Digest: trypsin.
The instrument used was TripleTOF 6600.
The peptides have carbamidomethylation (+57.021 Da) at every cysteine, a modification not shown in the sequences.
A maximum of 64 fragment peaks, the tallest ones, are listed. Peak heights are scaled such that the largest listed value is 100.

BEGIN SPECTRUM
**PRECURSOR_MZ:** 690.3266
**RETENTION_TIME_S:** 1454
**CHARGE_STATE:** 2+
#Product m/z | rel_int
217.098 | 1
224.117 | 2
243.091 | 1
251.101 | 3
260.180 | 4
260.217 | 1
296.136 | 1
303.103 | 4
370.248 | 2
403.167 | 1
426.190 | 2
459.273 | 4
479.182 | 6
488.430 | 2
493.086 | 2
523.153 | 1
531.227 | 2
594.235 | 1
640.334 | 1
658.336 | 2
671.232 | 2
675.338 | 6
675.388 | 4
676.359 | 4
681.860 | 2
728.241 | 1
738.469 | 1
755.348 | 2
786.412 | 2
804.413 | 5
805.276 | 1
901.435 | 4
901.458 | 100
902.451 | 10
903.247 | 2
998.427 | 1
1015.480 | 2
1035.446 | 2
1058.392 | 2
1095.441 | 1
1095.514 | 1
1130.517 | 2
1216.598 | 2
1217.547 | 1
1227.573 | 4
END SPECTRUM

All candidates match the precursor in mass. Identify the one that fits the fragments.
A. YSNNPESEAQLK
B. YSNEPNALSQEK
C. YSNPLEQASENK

A - YSNNPESEAQLK.

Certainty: 99%
Interpreted peaks:
  251.101 b2
  370.248 y3-18
  479.182 b4
  658.336 y6-17
  675.388 y6
  786.412 y7-18
  804.413 y7
  901.458 y8
  902.451 y8 13C
  1015.480 y9
  1216.598 y11